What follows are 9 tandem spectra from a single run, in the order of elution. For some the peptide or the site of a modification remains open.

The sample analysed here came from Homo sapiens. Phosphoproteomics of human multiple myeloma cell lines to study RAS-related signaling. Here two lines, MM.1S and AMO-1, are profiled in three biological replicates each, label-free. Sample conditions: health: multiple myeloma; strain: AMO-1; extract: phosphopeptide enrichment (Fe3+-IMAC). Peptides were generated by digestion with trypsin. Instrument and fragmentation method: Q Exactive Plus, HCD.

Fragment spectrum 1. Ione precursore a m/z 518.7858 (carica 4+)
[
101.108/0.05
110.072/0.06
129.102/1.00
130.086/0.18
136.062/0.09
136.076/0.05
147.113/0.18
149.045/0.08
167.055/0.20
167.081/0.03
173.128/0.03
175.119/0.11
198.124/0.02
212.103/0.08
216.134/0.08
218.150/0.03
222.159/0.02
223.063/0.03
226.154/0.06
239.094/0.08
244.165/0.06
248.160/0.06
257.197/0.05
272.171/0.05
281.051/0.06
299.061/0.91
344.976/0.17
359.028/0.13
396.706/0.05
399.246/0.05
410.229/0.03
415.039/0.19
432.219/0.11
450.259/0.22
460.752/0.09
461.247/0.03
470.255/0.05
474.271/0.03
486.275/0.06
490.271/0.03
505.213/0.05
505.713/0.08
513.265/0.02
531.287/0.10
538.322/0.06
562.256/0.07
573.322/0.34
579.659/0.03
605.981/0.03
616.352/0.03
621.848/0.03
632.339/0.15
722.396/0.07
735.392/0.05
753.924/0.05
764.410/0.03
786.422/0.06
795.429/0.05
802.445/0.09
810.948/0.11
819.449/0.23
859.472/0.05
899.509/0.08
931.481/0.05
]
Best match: KKPNATRPVT(ph)PPRGMITK
Estimated confidence: likely
Not ruled out: KKPNAT(ph)RPVTPPRGMITK [unlikely]
Localization is not certain.
What each peak is, assuming the first:
[
101.108/0.05 <a1>
110.072/0.06 <n/a>
129.102/1.00 <b2^2+>
130.086/0.18 <y1-NH3>
136.062/0.09 <n/a>
136.076/0.05 <n/a>
147.113/0.18 <y1>
149.045/0.08 <n/a>
167.055/0.20 <n/a>
167.081/0.03 <n/a>
173.128/0.03 <n/a>
175.119/0.11 <n/a>
198.124/0.02 <n/a>
212.103/0.08 <n/a>
216.134/0.08 <n/a>
218.150/0.03 <n/a>
222.159/0.02 <n/a>
223.063/0.03 <n/a>
226.154/0.06 <n/a>
239.094/0.08 <n/a>
244.165/0.06 <n/a>
248.160/0.06 <y2>
257.197/0.05 <b2>
272.171/0.05 <n/a>
281.051/0.06 <n/a>
299.061/0.91 <n/a>
344.976/0.17 <n/a>
359.028/0.13 <n/a>
396.706/0.05 <n/a>
399.246/0.05 <n/a>
410.229/0.03 <n/a>
415.039/0.19 <n/a>
432.219/0.11 <n/a>
450.259/0.22 <y8^2+>
460.752/0.09 <n/a>
461.247/0.03 <n/a>
470.255/0.05 <n/a>
474.271/0.03 <y4-H2O>
486.275/0.06 <n/a>
490.271/0.03 <n/a>
505.213/0.05 <n/a>
505.713/0.08 <n/a>
513.265/0.02 <n/a>
531.287/0.10 <n/a>
538.322/0.06 <b10-H3PO4^2+>
562.256/0.07 <n/a>
573.322/0.34 <n/a>
579.659/0.03 <n/a>
605.981/0.03 <y16^3+>
616.352/0.03 <n/a>
621.848/0.03 <n/a>
632.339/0.15 <n/a>
722.396/0.07 <n/a>
735.392/0.05 <n/a>
753.924/0.05 <y14-H3PO4^2+>
764.410/0.03 <n/a>
786.422/0.06 <n/a>
795.429/0.05 <n/a>
802.445/0.09 <n/a>
810.948/0.11 <y15-H3PO4^2+>
819.449/0.23 <n/a>
859.472/0.05 <y16-H3PO4^2+>
899.509/0.08 <y8>
931.481/0.05 <n/a>
]

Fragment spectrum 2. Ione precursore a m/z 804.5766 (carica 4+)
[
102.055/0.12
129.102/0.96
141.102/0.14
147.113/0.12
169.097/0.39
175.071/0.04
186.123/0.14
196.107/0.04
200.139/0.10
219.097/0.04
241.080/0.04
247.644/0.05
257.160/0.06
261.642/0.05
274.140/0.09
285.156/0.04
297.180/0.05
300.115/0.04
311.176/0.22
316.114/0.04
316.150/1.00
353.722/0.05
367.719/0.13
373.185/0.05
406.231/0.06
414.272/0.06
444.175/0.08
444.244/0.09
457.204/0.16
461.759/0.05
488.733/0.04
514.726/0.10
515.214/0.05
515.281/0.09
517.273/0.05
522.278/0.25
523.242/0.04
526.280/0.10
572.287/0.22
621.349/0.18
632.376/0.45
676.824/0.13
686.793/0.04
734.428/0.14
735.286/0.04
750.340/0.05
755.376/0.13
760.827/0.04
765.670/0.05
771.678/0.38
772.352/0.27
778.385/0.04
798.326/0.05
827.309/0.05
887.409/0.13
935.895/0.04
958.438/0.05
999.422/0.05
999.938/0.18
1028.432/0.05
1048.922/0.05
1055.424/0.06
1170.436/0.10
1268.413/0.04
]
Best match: KQQHVISTEEGDM(ox)METNS(ph)T(ph)DDEKSTAK
Estimated confidence: possible
Not ruled out: KQQHVISTEEGDM(ox)MET(ph)NST(ph)DDEKSTAK [unlikely]; KQQHVISTEEGDM(ox)MET(ph)NS(ph)TDDEKSTAK [unlikely]
Localization is not certain.
What each peak is, assuming the first:
[
102.055/0.12 <Imm-E>
129.102/0.96 <y1-H2O>
141.102/0.14 <n/a>
147.113/0.12 <y1>
169.097/0.39 <n/a>
175.071/0.04 <n/a>
186.123/0.14 <n/a>
196.107/0.04 <n/a>
200.139/0.10 <y2-H2O>
219.097/0.04 <n/a>
241.080/0.04 <n/a>
247.644/0.05 <n/a>
257.160/0.06 <b2>
261.642/0.05 <b4^2+>
274.140/0.09 <n/a>
285.156/0.04 <n/a>
297.180/0.05 <n/a>
300.115/0.04 <n/a>
311.176/0.22 <b5^2+>
316.114/0.04 <int(EEG)>
316.150/1.00 <n/a>
353.722/0.05 <n/a>
367.719/0.13 <b6^2+>
373.185/0.05 <n/a>
406.231/0.06 <y4>
414.272/0.06 <n/a>
444.175/0.08 <n/a>
444.244/0.09 <n/a>
457.204/0.16 <n/a>
461.759/0.05 <b8^2+>
488.733/0.04 <y9-H3PO4^2+>
514.726/0.10 <n/a>
515.214/0.05 <n/a>
515.281/0.09 <n/a>
517.273/0.05 <b9-H2O^2+>
522.278/0.25 <b4>
523.242/0.04 <n/a>
526.280/0.10 <b9^2+>
572.287/0.22 <n/a>
621.349/0.18 <b5>
632.376/0.45 <n/a>
676.824/0.13 <b12^2+>
686.793/0.04 <n/a>
734.428/0.14 <b6>
735.286/0.04 <n/a>
750.340/0.05 <b13^2+>
755.376/0.13 <n/a>
760.827/0.04 <n/a>
765.670/0.05 <n/a>
771.678/0.38 <n/a>
772.352/0.27 <n/a>
778.385/0.04 <y7>
798.326/0.05 <n/a>
827.309/0.05 <n/a>
887.409/0.13 <n/a>
935.895/0.04 <n/a>
958.438/0.05 <n/a>
999.422/0.05 <n/a>
999.938/0.18 <n/a>
1028.432/0.05 <n/a>
1048.922/0.05 <n/a>
1055.424/0.06 <n/a>
1170.436/0.10 <n/a>
1268.413/0.04 <n/a>
]

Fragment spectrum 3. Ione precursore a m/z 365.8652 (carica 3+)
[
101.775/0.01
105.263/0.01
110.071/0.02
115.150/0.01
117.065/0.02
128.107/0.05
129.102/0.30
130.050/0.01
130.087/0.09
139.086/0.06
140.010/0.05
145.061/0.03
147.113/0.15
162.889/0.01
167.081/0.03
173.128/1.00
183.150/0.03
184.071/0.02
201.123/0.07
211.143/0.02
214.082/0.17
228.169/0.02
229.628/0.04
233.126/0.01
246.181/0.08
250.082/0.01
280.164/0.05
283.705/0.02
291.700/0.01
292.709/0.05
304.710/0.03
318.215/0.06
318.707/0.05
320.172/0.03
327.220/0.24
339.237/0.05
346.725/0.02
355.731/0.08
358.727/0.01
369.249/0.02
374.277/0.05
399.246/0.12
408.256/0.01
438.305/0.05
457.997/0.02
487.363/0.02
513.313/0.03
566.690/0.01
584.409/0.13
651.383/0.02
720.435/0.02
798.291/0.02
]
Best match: SLSGS(ph)PLKVK
Estimated confidence: confident
What each peak is:
[
101.775/0.01 <n/a>
105.263/0.01 <n/a>
110.071/0.02 <n/a>
115.150/0.01 <n/a>
117.065/0.02 <int(SG-CO)>
128.107/0.05 <n/a>
129.102/0.30 <y1-H2O>
130.050/0.01 <n/a>
130.087/0.09 <y1-NH3>
139.086/0.06 <n/a>
140.010/0.05 <n/a>
145.061/0.03 <int(SG)>
147.113/0.15 <y1>
162.889/0.01 <n/a>
167.081/0.03 <n/a>
173.128/1.00 <a2>
183.150/0.03 <int(PL-CO)>
184.071/0.02 <n/a>
201.123/0.07 <b2>
211.143/0.02 <int(PL)>
214.082/0.17 <n/a>
228.169/0.02 <y2-H2O>
229.628/0.04 <n/a>
233.126/0.01 <n/a>
246.181/0.08 <y2>
250.082/0.01 <n/a>
280.164/0.05 <n/a>
283.705/0.02 <n/a>
291.700/0.01 <n/a>
292.709/0.05 <y5^2+>
304.710/0.03 <n/a>
318.215/0.06 <n/a>
318.707/0.05 <n/a>
320.172/0.03 <n/a>
327.220/0.24 <y6-H3PO4^2+>
339.237/0.05 <int(PLK)>
346.725/0.02 <n/a>
355.731/0.08 <y7-H3PO4^2+>
358.727/0.01 <n/a>
369.249/0.02 <n/a>
374.277/0.05 <y3>
399.246/0.12 <y8-H3PO4^2+>
408.256/0.01 <n/a>
438.305/0.05 <int(PLKV)>
457.997/0.02 <n/a>
487.363/0.02 <y4>
513.313/0.03 <n/a>
566.690/0.01 <n/a>
584.409/0.13 <y5>
651.383/0.02 <n/a>
720.435/0.02 <n/a>
798.291/0.02 <n/a>
]

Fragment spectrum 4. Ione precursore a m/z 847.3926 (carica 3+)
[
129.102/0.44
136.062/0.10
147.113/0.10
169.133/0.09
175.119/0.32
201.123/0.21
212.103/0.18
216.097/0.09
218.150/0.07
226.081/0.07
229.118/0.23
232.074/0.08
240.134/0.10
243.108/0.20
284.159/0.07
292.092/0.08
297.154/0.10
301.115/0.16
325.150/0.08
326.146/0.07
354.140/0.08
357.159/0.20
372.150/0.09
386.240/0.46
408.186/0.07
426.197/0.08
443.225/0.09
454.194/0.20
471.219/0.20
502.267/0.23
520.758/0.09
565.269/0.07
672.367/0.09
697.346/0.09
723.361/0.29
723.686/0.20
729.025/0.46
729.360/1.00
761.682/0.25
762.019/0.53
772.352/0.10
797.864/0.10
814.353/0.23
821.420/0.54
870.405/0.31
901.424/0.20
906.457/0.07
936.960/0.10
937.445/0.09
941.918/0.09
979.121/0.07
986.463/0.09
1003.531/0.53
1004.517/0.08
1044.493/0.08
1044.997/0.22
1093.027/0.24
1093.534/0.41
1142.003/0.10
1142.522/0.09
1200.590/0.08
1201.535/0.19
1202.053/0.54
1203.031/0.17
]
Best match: VEGNAVAC(cam)PVSSAQS(ph)PPHSAGAPAAK
Estimated confidence: likely
Not ruled out: VEGNAVAC(cam)PVSS(ph)AQSPPHSAGAPAAK [unlikely]; VEGNAVAC(cam)PVS(ph)SAQSPPHSAGAPAAK [unlikely]
Localization is not certain.
What each peak is, assuming the first:
[
129.102/0.44 <y1-H2O>
136.062/0.10 <n/a>
147.113/0.10 <y1>
169.133/0.09 <n/a>
175.119/0.32 <n/a>
201.123/0.21 <a2>
212.103/0.18 <n/a>
216.097/0.09 <int(SAG)>
218.150/0.07 <y2>
226.081/0.07 <n/a>
229.118/0.23 <b2>
232.074/0.08 <n/a>
240.134/0.10 <int(APA)>
243.108/0.20 <int(GNA)>
284.159/0.07 <int(PVS)>
292.092/0.08 <n/a>
297.154/0.10 <int(AGAP)>
301.115/0.16 <int(EGN)>
325.150/0.08 <n/a>
326.146/0.07 <n/a>
354.140/0.08 <n/a>
357.159/0.20 <int(C(cam)PV)>
372.150/0.09 <int(EGNA)>
386.240/0.46 <y4>
408.186/0.07 <n/a>
426.197/0.08 <n/a>
443.225/0.09 <a5>
454.194/0.20 <b5-NH3>
471.219/0.20 <b5>
502.267/0.23 <y11^2+>
520.758/0.09 <n/a>
565.269/0.07 <n/a>
672.367/0.09 <y8>
697.346/0.09 <n/a>
723.361/0.29 <y16-H3PO4^2+>
723.686/0.20 <n/a>
729.025/0.46 <n/a>
729.360/1.00 <n/a>
761.682/0.25 <n/a>
762.019/0.53 <n/a>
772.352/0.10 <y16^2+>
797.864/0.10 <n/a>
814.353/0.23 <n/a>
821.420/0.54 <y18-H3PO4^2+>
870.405/0.31 <y18^2+>
901.424/0.20 <n/a>
906.457/0.07 <n/a>
936.960/0.10 <y20-H3PO4^2+>
937.445/0.09 <n/a>
941.918/0.09 <y19-NH3^2+>
979.121/0.07 <n/a>
986.463/0.09 <n/a>
1003.531/0.53 <y11>
1004.517/0.08 <n/a>
1044.493/0.08 <n/a>
1044.997/0.22 <n/a>
1093.027/0.24 <n/a>
1093.534/0.41 <n/a>
1142.003/0.10 <n/a>
1142.522/0.09 <n/a>
1200.590/0.08 <n/a>
1201.535/0.19 <n/a>
1202.053/0.54 <n/a>
1203.031/0.17 <n/a>
]

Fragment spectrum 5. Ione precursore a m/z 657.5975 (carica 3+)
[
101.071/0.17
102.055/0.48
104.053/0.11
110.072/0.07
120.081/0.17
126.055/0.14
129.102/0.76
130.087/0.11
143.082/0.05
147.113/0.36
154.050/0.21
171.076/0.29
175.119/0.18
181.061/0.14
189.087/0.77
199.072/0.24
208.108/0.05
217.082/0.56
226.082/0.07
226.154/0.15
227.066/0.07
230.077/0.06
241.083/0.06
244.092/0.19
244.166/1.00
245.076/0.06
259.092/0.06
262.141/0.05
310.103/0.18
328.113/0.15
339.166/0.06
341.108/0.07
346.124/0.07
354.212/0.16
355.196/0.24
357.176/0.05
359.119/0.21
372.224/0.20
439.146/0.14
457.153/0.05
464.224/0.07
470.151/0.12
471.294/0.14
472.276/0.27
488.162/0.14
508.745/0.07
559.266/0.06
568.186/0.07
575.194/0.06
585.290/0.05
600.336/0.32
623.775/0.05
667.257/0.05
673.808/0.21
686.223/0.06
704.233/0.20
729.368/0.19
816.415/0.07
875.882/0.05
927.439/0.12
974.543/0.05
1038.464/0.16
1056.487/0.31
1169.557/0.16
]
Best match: SEEDNEIES(ph)EEEVQPK
Estimated confidence: confident
What each peak is:
[
101.071/0.17 <Imm-Q>
102.055/0.48 <Imm-E>
104.053/0.11 <n/a>
110.072/0.07 <n/a>
120.081/0.17 <n/a>
126.055/0.14 <n/a>
129.102/0.76 <y1-H2O>
130.087/0.11 <y1-NH3>
143.082/0.05 <n/a>
147.113/0.36 <y1>
154.050/0.21 <n/a>
171.076/0.29 <n/a>
175.119/0.18 <n/a>
181.061/0.14 <n/a>
189.087/0.77 <a2>
199.072/0.24 <b2-H2O>
208.108/0.05 <n/a>
217.082/0.56 <b2>
226.082/0.07 <int(NE-H2O)>
226.154/0.15 <y2-H2O>
227.066/0.07 <int(ED-H2O)>
230.077/0.06 <int(DN)>
241.083/0.06 <int(EE-H2O)>
244.092/0.19 <int(NE)>
244.166/1.00 <y2>
245.076/0.06 <int(ED)>
259.092/0.06 <int(EE)>
262.141/0.05 <n/a>
310.103/0.18 <n/a>
328.113/0.15 <b3-H2O>
339.166/0.06 <int(NEI-H2O)>
341.108/0.07 <int(EDN-H2O)>
346.124/0.07 <b3>
354.212/0.16 <y3-H2O>
355.196/0.24 <y3-NH3>
357.176/0.05 <int(NEI)>
359.119/0.21 <int(EDN)>
372.224/0.20 <y3>
439.146/0.14 <n/a>
457.153/0.05 <n/a>
464.224/0.07 <y8-H3PO4^2+>
470.151/0.12 <n/a>
471.294/0.14 <y4>
472.276/0.27 <n/a>
488.162/0.14 <int(EEDN)>
508.745/0.07 <n/a>
559.266/0.06 <n/a>
568.186/0.07 <n/a>
575.194/0.06 <b5>
585.290/0.05 <y10-H3PO4^2+>
600.336/0.32 <y5>
623.775/0.05 <n/a>
667.257/0.05 <n/a>
673.808/0.21 <n/a>
686.223/0.06 <b6-H2O>
704.233/0.20 <b6>
729.368/0.19 <n/a>
816.415/0.07 <n/a>
875.882/0.05 <n/a>
927.439/0.12 <y8-H3PO4>
974.543/0.05 <n/a>
1038.464/0.16 <n/a>
1056.487/0.31 <y9-H3PO4>
1169.557/0.16 <y10-H3PO4>
]

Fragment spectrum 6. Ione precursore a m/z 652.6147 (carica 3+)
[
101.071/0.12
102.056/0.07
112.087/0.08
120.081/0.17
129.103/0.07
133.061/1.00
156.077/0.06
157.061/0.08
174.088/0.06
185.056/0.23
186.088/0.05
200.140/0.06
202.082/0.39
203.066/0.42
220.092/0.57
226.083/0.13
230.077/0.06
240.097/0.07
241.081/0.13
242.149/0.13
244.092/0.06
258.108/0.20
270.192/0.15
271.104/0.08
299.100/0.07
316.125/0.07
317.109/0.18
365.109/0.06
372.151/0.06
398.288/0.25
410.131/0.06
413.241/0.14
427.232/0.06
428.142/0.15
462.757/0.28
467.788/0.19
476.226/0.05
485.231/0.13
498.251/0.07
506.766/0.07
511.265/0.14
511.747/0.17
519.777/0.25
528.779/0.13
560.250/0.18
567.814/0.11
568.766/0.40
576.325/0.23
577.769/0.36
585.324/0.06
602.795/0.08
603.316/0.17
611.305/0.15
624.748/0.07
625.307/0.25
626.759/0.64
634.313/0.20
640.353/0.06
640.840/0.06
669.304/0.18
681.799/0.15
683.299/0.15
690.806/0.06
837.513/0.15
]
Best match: RLKS(ph)STS(ph)FANIQENSN
Estimated confidence: unlikely
Not ruled out: RLKSS(ph)TS(ph)FANIQENSN [unlikely]; RLKSST(ph)S(ph)FANIQENSN [unlikely]; RLKS(ph)ST(ph)SFANIQENSN [unlikely]
Localization is not certain.
What each peak is, assuming the first:
[
101.071/0.12 <Imm-Q>
102.056/0.07 <Imm-E>
112.087/0.08 <Imm-R-NH3>
120.081/0.17 <Imm-F>
129.103/0.07 <n/a>
133.061/1.00 <y1>
156.077/0.06 <n/a>
157.061/0.08 <n/a>
174.088/0.06 <n/a>
185.056/0.23 <n/a>
186.088/0.05 <int(AN)>
200.140/0.06 <n/a>
202.082/0.39 <y2-H2O>
203.066/0.42 <y2-NH3>
220.092/0.57 <y2>
226.083/0.13 <int(EN-H2O)>
230.077/0.06 <n/a>
240.097/0.07 <int(QE-H2O)>
241.081/0.13 <n/a>
242.149/0.13 <int(IQ)>
244.092/0.06 <int(EN)>
258.108/0.20 <int(QE)>
270.192/0.15 <b2>
271.104/0.08 <n/a>
299.100/0.07 <n/a>
316.125/0.07 <y3-H2O>
317.109/0.18 <y3-NH3>
365.109/0.06 <n/a>
372.151/0.06 <int(QEN)>
398.288/0.25 <b3>
410.131/0.06 <n/a>
413.241/0.14 <n/a>
427.232/0.06 <int(ANIQ)>
428.142/0.15 <n/a>
462.757/0.28 <n/a>
467.788/0.19 <n/a>
476.226/0.05 <n/a>
485.231/0.13 <b8-H3PO4^2+>
498.251/0.07 <n/a>
506.766/0.07 <n/a>
511.265/0.14 <n/a>
511.747/0.17 <n/a>
519.777/0.25 <n/a>
528.779/0.13 <n/a>
560.250/0.18 <n/a>
567.814/0.11 <n/a>
568.766/0.40 <n/a>
576.325/0.23 <n/a>
577.769/0.36 <b10-H3PO4^2+>
585.324/0.06 <n/a>
602.795/0.08 <n/a>
603.316/0.17 <n/a>
611.305/0.15 <n/a>
624.748/0.07 <n/a>
625.307/0.25 <n/a>
626.759/0.64 <b10^2+>
634.313/0.20 <n/a>
640.353/0.06 <n/a>
640.840/0.06 <n/a>
669.304/0.18 <n/a>
681.799/0.15 <n/a>
683.299/0.15 <b11^2+>
690.806/0.06 <n/a>
837.513/0.15 <n/a>
]

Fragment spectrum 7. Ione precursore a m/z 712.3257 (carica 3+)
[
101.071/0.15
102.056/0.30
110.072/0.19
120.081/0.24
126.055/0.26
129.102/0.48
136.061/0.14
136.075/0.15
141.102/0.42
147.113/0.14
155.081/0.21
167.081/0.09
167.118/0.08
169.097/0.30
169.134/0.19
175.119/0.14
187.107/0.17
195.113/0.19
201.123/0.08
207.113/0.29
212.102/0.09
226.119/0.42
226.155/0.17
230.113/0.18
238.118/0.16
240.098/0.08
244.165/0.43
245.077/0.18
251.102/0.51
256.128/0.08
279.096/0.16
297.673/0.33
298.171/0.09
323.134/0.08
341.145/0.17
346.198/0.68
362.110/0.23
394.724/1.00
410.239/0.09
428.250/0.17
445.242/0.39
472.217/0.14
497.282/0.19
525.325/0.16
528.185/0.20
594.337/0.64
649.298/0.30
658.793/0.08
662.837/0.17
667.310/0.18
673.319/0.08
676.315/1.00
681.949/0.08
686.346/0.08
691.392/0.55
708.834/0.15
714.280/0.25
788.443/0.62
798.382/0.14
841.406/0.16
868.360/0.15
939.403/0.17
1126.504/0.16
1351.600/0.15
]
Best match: S(ph)VSSFPVPQDNVDTHPGSGK
Estimated confidence: unlikely
Not ruled out: SVS(ph)SFPVPQDNVDTHPGSGK [unlikely]; SVSS(ph)FPVPQDNVDTHPGSGK [unlikely]
Localization is not certain.
What each peak is, assuming the first:
[
101.071/0.15 <Imm-Q>
102.056/0.30 <n/a>
110.072/0.19 <Imm-H>
120.081/0.24 <Imm-F>
126.055/0.26 <n/a>
129.102/0.48 <y1-H2O>
136.061/0.14 <n/a>
136.075/0.15 <n/a>
141.102/0.42 <n/a>
147.113/0.14 <y1>
155.081/0.21 <n/a>
167.081/0.09 <n/a>
167.118/0.08 <n/a>
169.097/0.30 <b2-H3PO4>
169.134/0.19 <n/a>
175.119/0.14 <n/a>
187.107/0.17 <y2-NH3>
195.113/0.19 <n/a>
201.123/0.08 <n/a>
207.113/0.29 <n/a>
212.102/0.09 <n/a>
226.119/0.42 <n/a>
226.155/0.17 <n/a>
230.113/0.18 <n/a>
238.118/0.16 <n/a>
240.098/0.08 <n/a>
244.165/0.43 <n/a>
245.077/0.18 <n/a>
251.102/0.51 <n/a>
256.128/0.08 <b3-H3PO4>
279.096/0.16 <n/a>
297.673/0.33 <n/a>
298.171/0.09 <n/a>
323.134/0.08 <n/a>
341.145/0.17 <int(PQD)>
346.198/0.68 <n/a>
362.110/0.23 <n/a>
394.724/1.00 <n/a>
410.239/0.09 <n/a>
428.250/0.17 <n/a>
445.242/0.39 <y5>
472.217/0.14 <n/a>
497.282/0.19 <n/a>
525.325/0.16 <n/a>
528.185/0.20 <n/a>
594.337/0.64 <n/a>
649.298/0.30 <n/a>
658.793/0.08 <n/a>
662.837/0.17 <n/a>
667.310/0.18 <y13-H2O^2+>
673.319/0.08 <n/a>
676.315/1.00 <y13^2+>
681.949/0.08 <n/a>
686.346/0.08 <b7-H3PO4>
691.392/0.55 <n/a>
708.834/0.15 <n/a>
714.280/0.25 <n/a>
788.443/0.62 <n/a>
798.382/0.14 <y8>
841.406/0.16 <n/a>
868.360/0.15 <n/a>
939.403/0.17 <n/a>
1126.504/0.16 <y11>
1351.600/0.15 <y13>
]

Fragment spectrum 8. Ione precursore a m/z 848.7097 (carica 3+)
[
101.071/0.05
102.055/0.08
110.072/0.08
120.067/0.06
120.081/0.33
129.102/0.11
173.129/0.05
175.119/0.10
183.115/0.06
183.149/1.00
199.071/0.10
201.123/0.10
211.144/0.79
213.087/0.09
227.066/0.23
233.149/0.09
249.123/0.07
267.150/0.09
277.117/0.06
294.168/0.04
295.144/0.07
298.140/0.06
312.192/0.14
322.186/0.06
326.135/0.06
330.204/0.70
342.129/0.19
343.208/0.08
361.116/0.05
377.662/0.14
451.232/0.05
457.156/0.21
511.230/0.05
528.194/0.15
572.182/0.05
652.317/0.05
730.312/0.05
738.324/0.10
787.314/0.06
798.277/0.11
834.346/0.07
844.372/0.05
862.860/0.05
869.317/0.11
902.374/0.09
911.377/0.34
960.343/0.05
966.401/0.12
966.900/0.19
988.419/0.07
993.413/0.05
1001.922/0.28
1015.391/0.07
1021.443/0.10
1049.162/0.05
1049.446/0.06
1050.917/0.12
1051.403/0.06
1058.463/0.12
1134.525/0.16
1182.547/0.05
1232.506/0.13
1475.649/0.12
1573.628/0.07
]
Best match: HRATGEGGAS(ph)DLPEDPDEDAIPIT selected as M+1
Estimated confidence: probable
What each peak is:
[
101.071/0.05 <n/a>
102.055/0.08 <y1-H2O>
110.072/0.08 <Imm-H>
120.067/0.06 <y1>
120.081/0.33 <n/a>
129.102/0.11 <n/a>
173.129/0.05 <n/a>
175.119/0.10 <n/a>
183.115/0.06 <n/a>
183.149/1.00 <n/a>
199.071/0.10 <n/a>
201.123/0.10 <n/a>
211.144/0.79 <n/a>
213.087/0.09 <n/a>
227.066/0.23 <n/a>
233.149/0.09 <y2>
249.123/0.07 <n/a>
267.150/0.09 <n/a>
277.117/0.06 <n/a>
294.168/0.04 <b2>
295.144/0.07 <n/a>
298.140/0.06 <n/a>
312.192/0.14 <y3-H2O>
322.186/0.06 <n/a>
326.135/0.06 <n/a>
330.204/0.70 <y3>
342.129/0.19 <int(PED)>
343.208/0.08 <n/a>
361.116/0.05 <n/a>
377.662/0.14 <n/a>
451.232/0.05 <n/a>
457.156/0.21 <int(EDPD)>
511.230/0.05 <b11-H3PO4^2+>
528.194/0.15 <int(PDEDA)>
572.182/0.05 <n/a>
652.317/0.05 <b6>
730.312/0.05 <n/a>
738.324/0.10 <b15-H3PO4^2+>
787.314/0.06 <b15^2+>
798.277/0.11 <n/a>
834.346/0.07 <n/a>
844.372/0.05 <b17-H3PO4^2+>
862.860/0.05 <n/a>
869.317/0.11 <n/a>
902.374/0.09 <n/a>
911.377/0.34 <n/a>
960.343/0.05 <n/a>
966.401/0.12 <b19-H3PO4^2+>
966.900/0.19 <b19-H3PO4^2+ M+1>
988.419/0.07 <n/a>
993.413/0.05 <n/a>
1001.922/0.28 <b20-H3PO4^2+>
1015.391/0.07 <b19^2+>
1021.443/0.10 <b11-H3PO4>
1049.162/0.05 <n/a>
1049.446/0.06 <n/a>
1050.917/0.12 <b20^2+>
1051.403/0.06 <n/a>
1058.463/0.12 <b21-H3PO4^2+>
1134.525/0.16 <b12-H3PO4>
1182.547/0.05 <n/a>
1232.506/0.13 <b12>
1475.649/0.12 <b15-H3PO4>
1573.628/0.07 <b15>
]

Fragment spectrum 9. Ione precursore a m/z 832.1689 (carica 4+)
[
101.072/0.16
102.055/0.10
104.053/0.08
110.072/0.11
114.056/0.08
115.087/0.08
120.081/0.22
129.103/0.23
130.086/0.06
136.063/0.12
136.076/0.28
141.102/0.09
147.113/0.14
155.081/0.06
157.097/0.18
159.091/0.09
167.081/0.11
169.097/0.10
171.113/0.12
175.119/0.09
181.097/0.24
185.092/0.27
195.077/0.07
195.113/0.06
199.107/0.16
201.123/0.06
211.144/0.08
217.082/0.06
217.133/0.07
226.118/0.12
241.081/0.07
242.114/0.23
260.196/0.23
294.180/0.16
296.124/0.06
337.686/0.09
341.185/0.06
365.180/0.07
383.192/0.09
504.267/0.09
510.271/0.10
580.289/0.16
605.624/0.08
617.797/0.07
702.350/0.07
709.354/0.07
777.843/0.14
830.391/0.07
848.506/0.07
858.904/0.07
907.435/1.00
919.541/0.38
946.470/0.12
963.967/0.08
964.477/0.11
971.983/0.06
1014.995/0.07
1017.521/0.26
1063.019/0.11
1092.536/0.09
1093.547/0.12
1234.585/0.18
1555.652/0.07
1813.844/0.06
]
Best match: KVIS(ph)PPPFAPSPTLPPTFHPEEFLDEDLK
Estimated confidence: probable
What each peak is:
[
101.072/0.16 <n/a>
102.055/0.10 <Imm-E>
104.053/0.08 <n/a>
110.072/0.11 <Imm-H>
114.056/0.08 <n/a>
115.087/0.08 <n/a>
120.081/0.22 <Imm-F>
129.103/0.23 <y1-H2O>
130.086/0.06 <y1-NH3>
136.063/0.12 <n/a>
136.076/0.28 <n/a>
141.102/0.09 <int(AP-CO)>
147.113/0.14 <y1>
155.081/0.06 <n/a>
157.097/0.18 <int(PS-CO)>
159.091/0.09 <n/a>
167.081/0.11 <int(PS-H2O)>
169.097/0.10 <int(AP)>
171.113/0.12 <int(PT-CO)>
175.119/0.09 <n/a>
181.097/0.24 <int(PT-H2O)>
185.092/0.27 <int(PS)>
195.077/0.07 <n/a>
195.113/0.06 <int(PP)>
199.107/0.16 <int(PT)>
201.123/0.06 <n/a>
211.144/0.08 <b2-NH3>
217.082/0.06 <n/a>
217.133/0.07 <n/a>
226.118/0.12 <n/a>
241.081/0.07 <n/a>
242.114/0.23 <n/a>
260.196/0.23 <y2>
294.180/0.16 <n/a>
296.124/0.06 <n/a>
337.686/0.09 <n/a>
341.185/0.06 <n/a>
365.180/0.07 <n/a>
383.192/0.09 <int(PSPT)>
504.267/0.09 <y4>
510.271/0.10 <int(PPPFA)>
580.289/0.16 <int(PPTFH)>
605.624/0.08 <n/a>
617.797/0.07 <y10^2+>
702.350/0.07 <b6>
709.354/0.07 <n/a>
777.843/0.14 <n/a>
830.391/0.07 <n/a>
848.506/0.07 <b8-H3PO4>
858.904/0.07 <y14^2+>
907.435/1.00 <y15^2+>
919.541/0.38 <b9-H3PO4>
946.470/0.12 <b8>
963.967/0.08 <y16^2+>
964.477/0.11 <n/a>
971.983/0.06 <n/a>
1014.995/0.07 <n/a>
1017.521/0.26 <b9>
1063.019/0.11 <y18^2+>
1092.536/0.09 <n/a>
1093.547/0.12 <n/a>
1234.585/0.18 <y10>
1555.652/0.07 <n/a>
1813.844/0.06 <y15>
]